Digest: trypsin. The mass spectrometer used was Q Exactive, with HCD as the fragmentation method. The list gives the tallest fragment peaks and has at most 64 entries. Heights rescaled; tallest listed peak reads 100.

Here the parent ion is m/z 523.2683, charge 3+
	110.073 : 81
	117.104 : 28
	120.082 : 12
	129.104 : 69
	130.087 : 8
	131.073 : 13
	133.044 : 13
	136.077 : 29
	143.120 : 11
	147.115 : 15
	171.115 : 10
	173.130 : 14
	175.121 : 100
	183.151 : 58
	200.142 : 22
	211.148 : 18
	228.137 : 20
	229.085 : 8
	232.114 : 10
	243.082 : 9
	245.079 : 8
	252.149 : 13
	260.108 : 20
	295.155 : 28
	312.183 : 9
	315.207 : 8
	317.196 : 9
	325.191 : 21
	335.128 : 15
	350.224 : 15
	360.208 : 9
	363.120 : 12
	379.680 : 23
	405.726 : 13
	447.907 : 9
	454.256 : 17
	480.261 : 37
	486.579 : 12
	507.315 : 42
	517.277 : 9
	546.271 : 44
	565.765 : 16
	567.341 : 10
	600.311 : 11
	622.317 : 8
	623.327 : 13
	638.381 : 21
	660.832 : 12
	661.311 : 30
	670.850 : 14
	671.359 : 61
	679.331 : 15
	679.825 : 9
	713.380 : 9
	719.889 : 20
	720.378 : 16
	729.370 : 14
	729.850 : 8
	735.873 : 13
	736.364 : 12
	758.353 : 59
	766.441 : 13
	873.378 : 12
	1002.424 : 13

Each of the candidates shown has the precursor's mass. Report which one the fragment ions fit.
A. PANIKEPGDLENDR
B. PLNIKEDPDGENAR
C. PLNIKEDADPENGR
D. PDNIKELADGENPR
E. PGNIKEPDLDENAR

The answer is B, PLNIKEDPDGENAR. How many b and y ions match? 2 for A, 13 for B, 11 for C, 5 for D and 2 for E.

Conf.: 0.99
Fragment assignments: 175.121 [y1]; 183.151 [a2]; 211.148 [b2]; 325.191 [b3]; 360.208 [y3]; 379.680 [y7^2]; 405.726 [b7^2]; 454.256 [b8^2]; 546.271 [y5]; 565.765 [y10^2]; 679.331 [y12^2]; 735.873 [y13^2]; 758.353 [y7]; 873.378 [y8]; 1002.424 [y9]